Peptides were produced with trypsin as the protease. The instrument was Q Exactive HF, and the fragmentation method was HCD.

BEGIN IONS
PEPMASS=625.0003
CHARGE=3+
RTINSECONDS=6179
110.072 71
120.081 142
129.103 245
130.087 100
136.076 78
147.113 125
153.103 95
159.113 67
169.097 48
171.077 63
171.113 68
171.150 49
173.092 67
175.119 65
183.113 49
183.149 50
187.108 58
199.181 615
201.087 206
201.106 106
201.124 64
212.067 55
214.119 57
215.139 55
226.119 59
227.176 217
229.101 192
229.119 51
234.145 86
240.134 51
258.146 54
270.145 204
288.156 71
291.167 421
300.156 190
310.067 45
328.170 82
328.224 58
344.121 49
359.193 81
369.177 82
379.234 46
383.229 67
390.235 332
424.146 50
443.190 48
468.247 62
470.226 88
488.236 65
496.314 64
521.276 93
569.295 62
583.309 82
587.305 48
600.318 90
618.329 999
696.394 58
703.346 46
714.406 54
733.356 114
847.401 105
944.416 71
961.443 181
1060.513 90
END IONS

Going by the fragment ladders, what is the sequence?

Neutral mass 1871.979 Da (precursor m/z 625.0003, 3+).

y ladder, starting at 19.018 for water plus a proton, read from the C-terminus:
y1 147.113: +128.095 = K
y2 234.145: +87.032 = S
y3 291.167: +57.022 = G
y4 390.235: +99.068 = V
y5 521.276: +131.041 = M
y6 618.329: +97.053 = P
y7 733.356: +115.027 = D
y8 847.401: +114.045 = N
y9 961.443: +114.042 = N
y10 1060.513: +99.070 = V
Final y -> MH+: 812.47 = a gap (residues unknown)

b ions in order from the N-terminus, measured from a proton (1.007):
b2 227.176: +226.169 = possibly L/I + L/I
b3 328.224: +101.048 = T
b ion 714.406: +386.182 = a gap (residues unknown)

Between the cleavages of b 714.406 and y 1060.513, by the precursor mass: 99.07 = V

What the steps support is <gap 226.169>T<gap 386.182>VVNNDPMVGSK; they leave the rest open.

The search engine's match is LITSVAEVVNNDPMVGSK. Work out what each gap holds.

LI weighs 226.168, for the gap of 226.169.
SVAE weighs 386.180, for the gap of 386.182.
Total: 1871.966 Da calculated, 1871.979 Da from the precursor.

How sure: 0.99
Assigned peaks:
- y(1)-H2O, 129.103
- y(1)-NH3, 130.087
- y(1), 147.113
- internal-VA, 171.113
- internal-AE-CO, 173.092
- y(4)-NH3^2, 187.108
- a(2), 199.181
- internal-AE, 201.087
- internal-PM-CO, 201.106
- internal-EV-CO, 201.124
- internal-VN, 214.119
- internal-IT, 215.139
- b(2), 227.176
- internal-PM, 229.101
- internal-EV, 229.119
- y(2), 234.145
- internal-SVA-H2O, 240.134
- internal-SVA, 258.146
- internal-TSV-H2O, 270.145
- internal-TSV, 288.156
- y(3), 291.167
- internal-VAE, 300.156
- internal-PMV, 328.170
- b(3), 328.224
- internal-NND, 344.121
- internal-TSVA, 359.193
- y(4), 390.235
- internal-VNND, 443.190
- b(5)-H2O, 496.314
- y(5), 521.276
- y(17)^3, 587.305
- y(6)-H2O, 600.318
- y(6), 618.329
- b(7)-H2O, 696.394
- b(7), 714.406
- y(7), 733.356
- y(8), 847.401
- y(9)-NH3, 944.416
- y(9), 961.443
- y(10), 1060.513